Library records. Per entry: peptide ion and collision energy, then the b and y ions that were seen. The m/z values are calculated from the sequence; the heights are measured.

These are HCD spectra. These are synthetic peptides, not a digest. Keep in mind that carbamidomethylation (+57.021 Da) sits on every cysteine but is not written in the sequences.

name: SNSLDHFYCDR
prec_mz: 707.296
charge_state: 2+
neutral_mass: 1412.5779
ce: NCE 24
Ion m/z  height  label
175.119  46  y1
202.082  36  b2
289.114  35  b3
290.146  8  y2
402.198  5  b4
449.187  40  y6++
450.177  26  y3
506.701  22  y7++
517.225  20  b5
563.243  33  y8++
606.759  100  y9++
613.240  64  y4
620.240  1  b10++
654.284  41  b6
663.780  25  y10++
760.308  83  y5
801.353  34  b7
897.367  73  y6
964.416  15  b8
1012.394  68  y7
1124.447  4  b9
1125.478  16  y8
1212.510  16  y9
1239.474  28  b10
END

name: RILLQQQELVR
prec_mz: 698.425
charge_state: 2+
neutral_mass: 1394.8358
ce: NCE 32
Ion m/z  height  label
175.119  100  y1
270.192  7  b2
274.187  7  y2
312.713  3  b5++
376.742  8  b6++
383.277  14  b3
387.271  46  y3
440.772  10  b7++
496.361  15  b4
505.293  29  b8++
516.314  5  y4
561.835  5  b9++
611.369  3  b10++
624.419  20  b5
644.373  4  y5
752.478  16  b6
772.431  14  y6
880.536  16  b7
900.490  20  y7
1009.579  68  b8
1013.574  21  y8
1122.663  37  b9
1126.658  29  y9
1221.731  47  b10
1239.742  45  y10
END

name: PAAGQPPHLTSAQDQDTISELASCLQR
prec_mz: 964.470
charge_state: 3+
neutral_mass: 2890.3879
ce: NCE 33
Ion m/z  height  label
169.097  27  b2
175.119  15  y1
240.134  23  b3
297.156  13  b4
303.178  7  y2
332.166  2  y5++
416.262  6  y3
425.214  36  b5
485.759  2  b10++
522.267  5  b6
529.275  2  b11++
576.292  12  y4
628.823  6  b13++
663.324  39  y5
686.336  16  b14++
734.361  51  y6
750.365  5  b15++
756.379  9  b8
807.879  18  b16++
847.445  39  y7
858.403  8  b17++
869.463  10  b9
958.461  6  b19++
970.510  7  b10
976.488  28  y8
1063.520  100  y9
1128.580  9  b12
1137.045  4  y20++
1176.604  27  y10
1185.571  4  y21++
1234.098  10  y22++
1256.638  9  b13
1277.652  18  y11
1326.638  3  y24++
1371.665  6  b14
1392.679  14  y12
1397.675  3  y26++
1520.737  4  y13
1635.764  3  y14
END

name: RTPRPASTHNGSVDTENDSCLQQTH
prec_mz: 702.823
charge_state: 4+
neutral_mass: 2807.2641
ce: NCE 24
Ion m/z  height  label
156.077  13  y1
257.124  22  y2
385.183  34  y3
393.682  13  y6++
421.550  14  b12+++
437.198  13  y7++
454.573  11  b13+++
492.915  51  b14+++
502.773  4  b9++
513.242  36  y4
526.597  33  b15+++
551.733  13  y9++
569.612  84  b16+++
607.626  52  b17+++
616.254  8  y10++
626.326  38  y5
631.821  10  b12++
645.968  100  b18+++
666.778  8  y11++
674.979  55  b19+++
681.355  27  b13++
728.323  31  b20+++
738.869  47  b14++
766.017  22  b21+++
786.356  42  y6
789.393  13  b15++
808.703  27  b22+++
851.390  13  b23+++
853.914  53  b16++
873.388  54  y7
910.935  18  b17++
968.449  21  b18++
988.415  33  y8
1011.965  12  b19++
1091.980  9  b20++
1102.458  46  y9
1148.522  9  b21++
1231.501  5  y10
1447.575  10  y12
END

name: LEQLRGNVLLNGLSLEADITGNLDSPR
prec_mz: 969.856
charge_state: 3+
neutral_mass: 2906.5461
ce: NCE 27
Ion m/z  height  label
175.119  16  y1
243.134  11  b2
272.172  23  y2
359.204  38  y3
474.231  16  y4
512.301  10  b9++
587.315  10  y5
625.864  10  b11++
654.375  38  b12++
701.358  12  y6
710.917  7  b13++
754.433  17  b14++
758.379  79  y7
859.427  100  y8
875.497  20  b16++
910.510  8  b8
972.511  30  y9
1023.595  33  b9
1087.538  50  y10
1136.679  31  b10
1158.575  58  y11
1250.722  16  b11
1287.618  38  y12
1400.702  14  y13
1420.827  17  b13
1487.734  26  y14
END

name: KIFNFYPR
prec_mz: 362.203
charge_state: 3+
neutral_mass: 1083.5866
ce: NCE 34
Ion m/z  height  label
136.589  4  y2++
175.119  48  y1
218.121  1  y3++
242.186  3  b2
272.172  100  y2
291.655  1  y4++
389.255  5  b3
435.235  13  y3
503.298  3  b4
582.303  2  y4
650.366  3  b5
696.346  1  y5
END

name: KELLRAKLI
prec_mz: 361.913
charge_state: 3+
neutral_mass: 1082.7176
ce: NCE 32
Ion m/z  height  label
132.102  43  y1
245.186  14  y2
258.145  3  b2
357.255  4  y6++
371.229  2  b3
413.797  6  y7++
420.277  8  b7++
476.819  6  b8++
478.319  11  y8++
484.313  2  b4
640.414  2  b5
711.451  100  b6
713.503  40  y6
839.546  8  b7
END

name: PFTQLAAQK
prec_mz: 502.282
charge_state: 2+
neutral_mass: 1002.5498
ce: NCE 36
Ion m/z  height  label
147.113  45  y1
245.128  79  b2
275.171  33  y2
346.176  17  b3
346.208  63  y3
417.246  71  y4
474.235  35  b4
530.330  58  y5
587.319  25  b5
658.388  28  y6
729.393  5  b7
759.436  100  y7
906.504  49  y8
END

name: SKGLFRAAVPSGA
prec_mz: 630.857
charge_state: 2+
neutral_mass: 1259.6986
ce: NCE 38
Ion m/z  height  label
147.076  16  y2
216.134  17  b2
234.108  30  y3
273.156  4  b3
331.161  100  y4
345.208  1  b6++
386.240  2  b4
416.245  7  b8++
430.230  4  y5
465.780  7  b9++
501.267  1  y6
514.306  5  b10++
586.333  1  b12++
587.341  1  y12++
689.409  8  b6
728.405  8  y8
760.446  5  b7
831.484  35  b8
875.473  14  y9
930.552  73  b9
988.557  6  y10
1045.579  51  y11
1114.637  3  b11
END